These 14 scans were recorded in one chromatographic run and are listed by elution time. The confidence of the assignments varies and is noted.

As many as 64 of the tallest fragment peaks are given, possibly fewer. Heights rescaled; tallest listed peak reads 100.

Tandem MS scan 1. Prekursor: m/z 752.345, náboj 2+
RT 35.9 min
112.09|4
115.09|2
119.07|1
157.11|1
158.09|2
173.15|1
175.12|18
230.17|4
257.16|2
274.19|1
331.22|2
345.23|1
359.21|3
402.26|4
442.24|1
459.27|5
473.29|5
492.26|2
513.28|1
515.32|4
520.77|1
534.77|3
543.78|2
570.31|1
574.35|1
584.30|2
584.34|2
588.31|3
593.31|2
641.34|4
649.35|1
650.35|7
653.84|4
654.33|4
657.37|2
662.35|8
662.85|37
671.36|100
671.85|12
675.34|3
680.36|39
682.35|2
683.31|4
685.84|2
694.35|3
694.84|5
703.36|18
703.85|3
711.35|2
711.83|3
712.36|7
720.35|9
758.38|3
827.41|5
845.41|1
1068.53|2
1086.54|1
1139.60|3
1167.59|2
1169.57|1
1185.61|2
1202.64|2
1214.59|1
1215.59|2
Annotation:
175.12	y1
703.36	prec-H3PO4 2+
720.35	prec-CH4SO 2+
459.27	y4
515.32	b2
112.09	imm. R-NH3
230.17	cleaved tag
758.38	y7-CH4SO
359.21	b1
675.34	y6
588.31	y5
584.34	b3-H3PO4
158.09	y1-NH3
257.16	y2-NH3
331.22	a1
157.11	y1-H2O
274.19	y2
345.23	y3
442.24	y4-NH3
Proposed peptides:
1. (tmt)-ERS(ph)M(ox)SENAVR [95%]
Calculated mass: 1502.6751 Da; Backbone bonds with an ion: 8 of 9; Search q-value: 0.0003; Measured neutral mass: 1502.675 Da

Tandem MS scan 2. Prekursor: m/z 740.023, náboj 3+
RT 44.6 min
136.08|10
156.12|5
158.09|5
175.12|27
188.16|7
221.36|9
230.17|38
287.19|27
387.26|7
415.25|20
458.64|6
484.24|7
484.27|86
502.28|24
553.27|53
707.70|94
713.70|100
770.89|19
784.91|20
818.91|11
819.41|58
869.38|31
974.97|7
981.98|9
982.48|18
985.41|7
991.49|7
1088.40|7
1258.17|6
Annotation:
484.27	b3-H3PO4
553.27	y4
230.17	cleaved tag
869.38	y8
175.12	y1
287.19	b1
415.25	b2
818.91	y13 2+
136.08	imm. Y
387.26	a2
158.09	y1-NH3
Proposed peptides:
1. (tmt)-GQS(ph)PPTK(tmt)DGGSDYQSR [65%]
2. (tmt)-GQSPPT(ph)K(tmt)DGGSDYQSR [25%]
These differ only in where the modification sits.
Measured neutral mass: 2217.047 Da

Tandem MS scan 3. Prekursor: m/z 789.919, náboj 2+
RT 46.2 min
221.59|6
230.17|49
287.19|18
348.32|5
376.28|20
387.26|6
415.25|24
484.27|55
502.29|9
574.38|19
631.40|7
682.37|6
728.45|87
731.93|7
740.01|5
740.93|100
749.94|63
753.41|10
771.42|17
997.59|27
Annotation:
740.93	prec-H3PO4 2+
728.45	y5
484.27	b3-H3PO4
230.17	cleaved tag
997.59	y8
415.25	b2
376.28	y1
574.38	y3
287.19	b1
753.41	b6-H3PO4
631.40	y4
682.37	b5-H3PO4
387.26	a2
Proposed peptides:
1. (tmt)-GQS(ph)PTAPGPTK(tmt) [95%]
Calculated mass: 1577.8220 Da; Backbone bonds with an ion: 7 of 10; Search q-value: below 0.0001; Measured neutral mass: 1577.823 Da

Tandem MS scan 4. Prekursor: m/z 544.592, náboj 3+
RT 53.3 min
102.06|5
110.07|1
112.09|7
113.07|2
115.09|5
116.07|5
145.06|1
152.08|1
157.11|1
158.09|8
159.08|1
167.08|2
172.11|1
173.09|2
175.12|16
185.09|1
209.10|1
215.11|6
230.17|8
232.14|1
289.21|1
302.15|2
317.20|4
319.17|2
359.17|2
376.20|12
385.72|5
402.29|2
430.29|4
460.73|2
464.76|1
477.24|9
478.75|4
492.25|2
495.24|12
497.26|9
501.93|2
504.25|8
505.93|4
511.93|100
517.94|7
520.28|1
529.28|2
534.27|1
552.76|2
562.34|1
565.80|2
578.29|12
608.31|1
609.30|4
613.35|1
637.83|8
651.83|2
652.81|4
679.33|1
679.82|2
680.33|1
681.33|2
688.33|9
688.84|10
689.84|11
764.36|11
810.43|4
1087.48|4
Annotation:
511.93	prec-H3PO4 3+
175.12	y1
578.29	y6
376.20	y4
495.24	y10-H3PO4 2+
764.36	y8
477.24	y5
230.17	cleaved tag
158.09	y1-NH3
112.09	imm. R-NH3
215.11	y2-NH3
102.06	imm. E
385.72	b5-H3PO4 2+
478.75	b7-H3PO4 2+
430.29	b2
317.20	b1
609.30	y12-H3PO4 2+
651.83	b11-H3PO4 2+
460.73	y9 2+
529.28	b8-H3PO4 2+
402.29	a2
302.15	y3-NH3
359.17	y4-NH3
319.17	y3
552.76	y11-H3PO4 2+
680.33	b12-H3PO4 2+
232.14	y2
157.11	y1-H2O
159.08	internal TG
608.31	b10-H3PO4 2+
145.06	internal GS
289.21	a1
Proposed peptides:
1. (tmt)-SLDS(ph)RGETTGSGR [99%]
Calculated mass: 1630.7515 Da; Backbone bonds with an ion: 10 of 12; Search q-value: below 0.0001; Measured neutral mass: 1630.754 Da

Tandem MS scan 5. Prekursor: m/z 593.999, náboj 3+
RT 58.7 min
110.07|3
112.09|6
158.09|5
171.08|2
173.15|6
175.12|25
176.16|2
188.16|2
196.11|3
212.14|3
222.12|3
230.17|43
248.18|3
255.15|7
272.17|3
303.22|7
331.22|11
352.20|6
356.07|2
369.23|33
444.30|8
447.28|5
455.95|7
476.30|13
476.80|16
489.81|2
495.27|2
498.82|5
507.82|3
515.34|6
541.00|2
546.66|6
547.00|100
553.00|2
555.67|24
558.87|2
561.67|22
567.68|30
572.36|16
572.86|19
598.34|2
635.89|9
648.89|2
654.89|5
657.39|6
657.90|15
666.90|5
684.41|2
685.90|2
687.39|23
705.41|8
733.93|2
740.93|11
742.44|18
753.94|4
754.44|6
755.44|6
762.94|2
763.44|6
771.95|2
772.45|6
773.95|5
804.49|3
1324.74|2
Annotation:
230.17	cleaved tag
369.23	y3
175.12	y1
687.39	b5
572.36	b4
331.22	b1
444.30	b2
303.22	a1
255.15	y2-NH3
352.20	y3-NH3
657.39	b9-H3PO4 2+
112.09	imm. R-NH3
515.34	b3
158.09	y1-NH3
272.17	y2
Proposed peptides:
1. (tmt)-TLAGDVK(tmt)TS(ph)PPR [85%]
2. (tmt)-TLAGDVK(tmt)T(ph)SPPR [10%]
These differ only in where the modification sits.
Calculated mass: 1778.9697 Da; Backbone bonds with an ion: 8 of 11; Measured neutral mass: 1778.975 Da

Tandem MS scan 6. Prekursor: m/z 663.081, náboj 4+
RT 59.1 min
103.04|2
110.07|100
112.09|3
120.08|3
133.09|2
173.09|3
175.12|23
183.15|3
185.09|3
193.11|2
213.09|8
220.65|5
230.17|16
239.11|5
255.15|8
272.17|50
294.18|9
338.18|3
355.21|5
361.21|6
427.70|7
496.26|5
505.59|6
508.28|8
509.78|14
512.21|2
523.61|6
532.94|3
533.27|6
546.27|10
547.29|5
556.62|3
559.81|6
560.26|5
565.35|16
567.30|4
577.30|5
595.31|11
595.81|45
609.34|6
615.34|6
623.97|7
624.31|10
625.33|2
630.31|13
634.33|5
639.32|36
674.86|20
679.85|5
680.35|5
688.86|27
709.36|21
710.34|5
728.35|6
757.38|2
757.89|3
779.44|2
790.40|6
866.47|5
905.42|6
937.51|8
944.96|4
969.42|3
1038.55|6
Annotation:
110.07	imm. H
272.17	y2
595.81	b7 2+
639.32	b8 2+
688.86	b9 2+
175.12	y1
565.35	y5-H3PO4
230.17	cleaved tag
509.78	b5 2+
630.31	b8-H2O 2+
546.27	b3
255.15	y2-NH3
937.51	y9-H3PO4
1038.55	y10-H3PO4
239.11	internal HT
866.47	y8-H3PO4
355.21	y3-H3PO4
680.35	b9-NH3 2+
679.85	b9-H2O 2+
560.26	y10-NH3 2+
757.89	b10 2+ isotope
112.09	imm. R-NH3
338.18	internal VHT
173.09	internal TA
779.44	y7-H3PO4
757.38	b10 2+
Proposed peptides:
1. (tmt)-SNDK(tmt)DGDSVHTASDVPLT(ph)PR [99%]
Calculated mass: 2648.2849 Da; Backbone bonds with an ion: 8 of 19; Measured neutral mass: 2648.295 Da

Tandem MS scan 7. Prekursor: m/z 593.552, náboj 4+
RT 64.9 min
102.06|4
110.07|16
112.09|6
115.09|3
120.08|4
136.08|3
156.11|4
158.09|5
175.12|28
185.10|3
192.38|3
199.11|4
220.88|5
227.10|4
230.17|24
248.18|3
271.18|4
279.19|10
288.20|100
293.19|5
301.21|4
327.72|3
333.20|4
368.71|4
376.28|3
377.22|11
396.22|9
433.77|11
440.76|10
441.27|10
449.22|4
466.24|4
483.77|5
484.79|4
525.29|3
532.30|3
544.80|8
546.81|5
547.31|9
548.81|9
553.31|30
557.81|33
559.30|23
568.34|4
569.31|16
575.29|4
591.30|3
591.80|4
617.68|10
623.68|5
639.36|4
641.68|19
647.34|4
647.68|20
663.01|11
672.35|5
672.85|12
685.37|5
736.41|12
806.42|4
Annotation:
288.20	y2
175.12	y1
230.17	cleaved tag
736.41	y6-NH3
377.22	y6 2+
433.77	y7 2+
112.09	imm. R-NH3
158.09	y1-NH3
293.19	b3 2+
546.81	y9 2+
301.21	b1
333.20	b4-NH3 2+
568.34	b3-NH3
639.36	y5-NH3
591.80	b9-H3PO4 2+ isotope
102.06	imm. E
368.71	y6-NH3 2+
466.24	internal PPRD
271.18	y2-NH3
591.30	b9-H3PO4 2+
Proposed peptides:
1. (tmt)-AQRPPEGM(ox)S(ph)PELPPRDLR [90%]
Calculated mass: 2370.1718 Da; Backbone bonds with an ion: 7 of 17; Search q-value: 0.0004; Measured neutral mass: 2370.179 Da

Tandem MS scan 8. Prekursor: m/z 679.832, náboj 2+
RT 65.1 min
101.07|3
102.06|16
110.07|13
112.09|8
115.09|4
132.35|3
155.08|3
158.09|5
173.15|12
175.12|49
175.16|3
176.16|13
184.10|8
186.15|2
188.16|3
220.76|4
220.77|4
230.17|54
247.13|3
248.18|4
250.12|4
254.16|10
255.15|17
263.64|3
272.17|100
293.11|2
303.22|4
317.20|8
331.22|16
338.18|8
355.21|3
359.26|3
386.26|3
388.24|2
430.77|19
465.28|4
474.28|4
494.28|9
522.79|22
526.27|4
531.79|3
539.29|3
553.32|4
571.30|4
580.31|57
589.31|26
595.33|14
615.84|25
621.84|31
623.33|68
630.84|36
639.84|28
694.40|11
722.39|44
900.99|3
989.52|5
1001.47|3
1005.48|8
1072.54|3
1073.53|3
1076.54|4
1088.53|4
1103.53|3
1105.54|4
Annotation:
272.17	y2
623.33	b3
230.17	cleaved tag
175.12	y1
722.39	b4
255.15	y2-NH3
102.06	imm. E
331.22	b1
595.33	a3
694.40	a4
254.16	y2-H2O
494.28	b2
112.09	imm. R-NH3
989.52	b7-H3PO4
158.09	y1-NH3
303.22	a1
539.29	y5-H3PO4
355.21	y3-H3PO4
293.11	internal YE
Proposed peptides:
1. (tmt)-TYEVPST(ph)PR [90%]
2. (tmt)-TYEVPS(ph)TPR [5%]
These differ only in where the modification sits.
Calculated mass: 1357.6482 Da; Backbone bonds with an ion: 6 of 8; Measured neutral mass: 1357.649 Da

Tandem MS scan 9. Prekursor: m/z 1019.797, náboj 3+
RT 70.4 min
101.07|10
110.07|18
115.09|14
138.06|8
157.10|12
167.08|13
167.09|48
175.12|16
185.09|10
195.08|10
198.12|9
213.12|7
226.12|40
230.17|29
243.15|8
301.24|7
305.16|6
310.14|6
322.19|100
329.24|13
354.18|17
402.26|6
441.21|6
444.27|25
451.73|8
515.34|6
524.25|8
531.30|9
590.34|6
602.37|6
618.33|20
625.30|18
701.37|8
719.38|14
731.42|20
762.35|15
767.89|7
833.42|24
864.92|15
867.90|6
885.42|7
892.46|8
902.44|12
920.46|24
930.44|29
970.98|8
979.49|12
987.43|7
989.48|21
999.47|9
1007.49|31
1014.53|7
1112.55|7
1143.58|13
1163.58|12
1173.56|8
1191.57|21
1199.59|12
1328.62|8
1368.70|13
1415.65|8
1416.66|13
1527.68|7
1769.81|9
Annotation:
322.19	y2
226.12	internal PQ
1007.49	b8
930.44	y8
230.17	cleaved tag
444.27	b2
833.42	b6
920.46	b7
1191.57	b10
989.48	b8-H2O
618.33	b4
625.30	y5
110.07	imm. H
354.18	internal PQQ
175.12	y1
762.35	y6
719.38	b5
1416.66	y13-H3PO4 isotope
329.24	b1
167.08	internal SP-H2O
157.10	internal SP-CO
902.44	b7-H2O
1199.59	y11-H3PO4
979.49	a8
1163.58	a10
185.09	internal SP
101.07	imm. Q
531.30	b3
999.47	y9-H3PO4
198.12	internal PQ-CO
524.25	y4
892.46	a7
1173.56	b10-H2O
1328.62	y12-H3PO4
1415.65	y13-H3PO4
701.37	b5-H2O
301.24	a1
1112.55	y10-H3PO4
305.16	y2-NH3
590.34	a4
441.21	internal SPQQ
Proposed peptides:
1. (tmt)-VDSSTNSSPSPQQSESLS(ph)PAHTSDFR [99%]
Calculated mass: 3056.3563 Da; Backbone bonds with an ion: 15 of 25; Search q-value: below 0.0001; Measured neutral mass: 3056.369 Da

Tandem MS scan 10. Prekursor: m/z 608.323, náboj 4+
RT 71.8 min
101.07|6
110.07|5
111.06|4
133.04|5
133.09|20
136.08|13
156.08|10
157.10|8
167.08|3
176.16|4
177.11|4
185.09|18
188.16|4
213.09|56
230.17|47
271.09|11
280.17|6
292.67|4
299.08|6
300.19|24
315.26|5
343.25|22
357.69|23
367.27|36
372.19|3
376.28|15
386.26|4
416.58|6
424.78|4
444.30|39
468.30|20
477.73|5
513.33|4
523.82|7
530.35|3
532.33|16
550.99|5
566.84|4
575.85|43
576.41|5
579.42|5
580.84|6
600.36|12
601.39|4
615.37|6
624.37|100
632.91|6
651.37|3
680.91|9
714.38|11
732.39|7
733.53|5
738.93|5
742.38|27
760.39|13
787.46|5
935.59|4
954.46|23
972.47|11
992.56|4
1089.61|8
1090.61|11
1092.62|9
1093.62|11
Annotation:
624.37	y7 2+
213.09	internal PD
230.17	cleaved tag
575.85	y6 2+
444.30	b2
367.27	y2 2+
343.25	b1
468.30	y4 2+
185.09	internal PS
532.33	y5 2+
376.28	y1
760.39	b5-H3PO4
600.36	b4-H3PO4
972.47	b7-H3PO4
680.91	y8 2+
157.10	internal PS-CO
523.82	y5-NH3 2+
416.58	y7 3+
615.37	y7-H2O 2+
101.07	imm. Q
133.04	imm. C(cam)
315.26	a1
733.53	y2
424.78	y3 2+
566.84	y6-H2O 2+
513.33	b3-H2O
935.59	y4
167.08	internal PS-H2O
Proposed peptides:
1. (tmt)-LTSS(ph)C(cam)PDLPSQSDK(tmt)K(tmt) [50%]
2. (tmt)-LTS(ph)SC(cam)PDLPSQSDK(tmt)K(tmt) [45%]
These differ only in where the modification sits.
Measured neutral mass: 2429.263 Da

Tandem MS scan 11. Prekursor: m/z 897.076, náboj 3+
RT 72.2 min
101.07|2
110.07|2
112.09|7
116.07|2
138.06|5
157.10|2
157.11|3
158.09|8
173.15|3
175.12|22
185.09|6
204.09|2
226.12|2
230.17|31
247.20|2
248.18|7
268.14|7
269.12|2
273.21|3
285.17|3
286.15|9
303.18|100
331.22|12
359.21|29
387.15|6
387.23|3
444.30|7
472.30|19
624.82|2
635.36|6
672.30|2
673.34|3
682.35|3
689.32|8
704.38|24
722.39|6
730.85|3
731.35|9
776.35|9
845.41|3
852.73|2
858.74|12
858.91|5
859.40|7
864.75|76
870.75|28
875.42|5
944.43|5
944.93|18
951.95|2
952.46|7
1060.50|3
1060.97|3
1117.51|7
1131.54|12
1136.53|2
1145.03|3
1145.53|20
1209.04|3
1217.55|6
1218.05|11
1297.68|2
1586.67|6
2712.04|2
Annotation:
303.18	y2
230.17	cleaved tag
359.21	b1
704.38	b4-H3PO4
175.12	y1
472.30	b2
331.22	a1
1131.54	y11
776.35	y7
286.15	y2-NH3
158.09	y1-NH3
689.32	y6
859.40	b14-H3PO4 2+ isotope
112.09	imm. R-NH3
444.30	a2
387.15	internal PSSD
185.09	internal PS
635.36	b3
944.43	y18 2+
858.91	b14-H3PO4 2+
875.42	y8
1060.50	y10
730.85	b11-H3PO4 2+
673.34	b10-H3PO4 2+
1145.03	b20-H3PO4 2+
285.17	y2-H2O
157.11	y1-H2O
951.95	b16-H3PO4 2+
672.30	y6-NH3
157.10	internal PS-CO
101.07	imm. Q
Proposed peptides:
1. (tmt)-ELYS(ph)PSGERDDAGQVSPSSDQR [75%]
2. (tmt)-ELYSPS(ph)GERDDAGQVSPSSDQR [25%]
These differ only in where the modification sits.
Measured neutral mass: 2688.206 Da

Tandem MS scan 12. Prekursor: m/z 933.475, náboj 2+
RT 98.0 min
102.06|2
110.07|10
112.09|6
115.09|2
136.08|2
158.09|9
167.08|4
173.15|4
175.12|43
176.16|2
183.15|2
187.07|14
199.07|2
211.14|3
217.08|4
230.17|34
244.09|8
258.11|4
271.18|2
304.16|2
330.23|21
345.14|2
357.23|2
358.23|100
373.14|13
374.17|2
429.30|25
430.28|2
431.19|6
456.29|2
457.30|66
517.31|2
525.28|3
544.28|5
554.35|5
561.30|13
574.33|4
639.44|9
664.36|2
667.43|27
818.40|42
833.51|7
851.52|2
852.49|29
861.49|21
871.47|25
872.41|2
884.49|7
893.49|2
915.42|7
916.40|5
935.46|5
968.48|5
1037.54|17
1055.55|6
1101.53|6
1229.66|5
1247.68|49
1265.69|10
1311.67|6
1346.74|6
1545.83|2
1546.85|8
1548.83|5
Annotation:
358.23	b1
457.30	b2
175.12	y1
230.17	cleaved tag
667.43	b4
871.47	y9-CH4SO
429.30	a2
330.23	a1
158.09	y1-NH3
639.44	a4
833.51	b6-H3PO4
884.49	prec-H3PO4 2+
112.09	imm. R-NH3
1101.53	y11-H3PO4
1311.67	y13-H3PO4
554.35	b3
935.46	y9
211.14	internal PL
271.18	y2-NH3
430.28	y4
517.31	y5
183.15	internal PL-CO
Proposed peptides:
1. (tmt)-QVPLPS(ph)PSSM(ox)SAALR [85%]
2. (tmt)-QVPLPSPS(ph)SM(ox)SAALR [5%]
3. (tmt)-QVPLPSPSS(ph)M(ox)SAALR [5%]
These differ only in where the modification sits.
Calculated mass: 1864.9321 Da; Backbone bonds with an ion: 8 of 14; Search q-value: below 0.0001; Measured neutral mass: 1864.935 Da

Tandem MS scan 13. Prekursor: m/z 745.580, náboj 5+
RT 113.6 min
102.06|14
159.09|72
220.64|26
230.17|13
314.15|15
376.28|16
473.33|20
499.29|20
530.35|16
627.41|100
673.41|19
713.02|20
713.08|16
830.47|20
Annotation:
627.41	y4
159.09	imm. W
830.47	b9 2+
473.33	y2
673.41	b6 2+
376.28	y1
530.35	y3
102.06	imm. E
230.17	cleaved tag
Proposed peptides:
1. (tmt)-NK(tmt)DGK(tmt)DQGEPVS(ph)PSEDEPFSWPGPK(tmt) [55%]
2. (tmt)-NK(tmt)DGK(tmt)DQGEPVSPSEDEPFS(ph)WPGPK(tmt) [20%]
3. (tmt)-NK(tmt)DGK(tmt)DQGEPVSPS(ph)EDEPFSWPGPK(tmt) [15%]
These differ only in where the modification sits.
Measured neutral mass: 3722.864 Da

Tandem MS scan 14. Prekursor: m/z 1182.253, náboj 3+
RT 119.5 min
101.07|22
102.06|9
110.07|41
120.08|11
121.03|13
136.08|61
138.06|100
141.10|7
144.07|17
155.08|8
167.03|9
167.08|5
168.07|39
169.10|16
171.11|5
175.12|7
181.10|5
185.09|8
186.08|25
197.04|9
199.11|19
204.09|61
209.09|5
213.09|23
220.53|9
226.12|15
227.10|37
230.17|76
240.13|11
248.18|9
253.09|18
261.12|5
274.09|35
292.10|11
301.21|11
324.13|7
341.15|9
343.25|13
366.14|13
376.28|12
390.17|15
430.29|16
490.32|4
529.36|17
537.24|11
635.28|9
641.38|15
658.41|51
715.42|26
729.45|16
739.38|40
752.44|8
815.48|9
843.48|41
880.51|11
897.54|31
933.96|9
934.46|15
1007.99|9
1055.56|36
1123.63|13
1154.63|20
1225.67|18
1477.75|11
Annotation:
230.17	cleaved tag
136.08	imm. Y
658.41	y4
843.48	b6
110.07	imm. H
739.38	b12 2+
1055.56	b8
897.54	y7
715.42	b5
101.07	imm. Q
1154.63	b9
1225.67	b10
529.36	b3
729.45	y5
430.29	b2
390.17	internal PYE
641.38	y4-NH3
934.46	b15 2+ isotope
343.25	b1
1123.63	y9
120.08	imm. F
240.13	internal PAA
880.51	y7-NH3
1477.75	b12
537.24	internal PYEF
933.96	b15 2+
815.48	a6
635.28	internal PDVAHD
341.15	internal QPD
102.06	imm. E
324.13	internal AHD
490.32	y2
Proposed peptides:
1. (tmt)-LSVGEQPDVAHDPYEFLQS(ph)PEPAAPAK(tmt)N [95%]
Calculated mass: 3543.7329 Da; Backbone bonds with an ion: 15 of 27; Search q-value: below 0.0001; Measured neutral mass: 3543.737 Da

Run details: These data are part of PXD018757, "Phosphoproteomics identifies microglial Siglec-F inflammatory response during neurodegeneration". This one is from Mus musculus. Phosphoproteomics of mouse models of neurodegeneration (CK-p25, 5XFAD, Tau P301S) in hippocampus and cortex, compared with wild-type or control mice. TMT-multiplexed peptides were enriched for phosphotyrosine, MAPK/CDK substrate motifs or global phosphopeptides. Conditions of this sample: method: TMT labelled, phosphopeptide enrichment, LC-MS/MS. The digesting enzyme was trypsin. Fragmentation mode: HCD.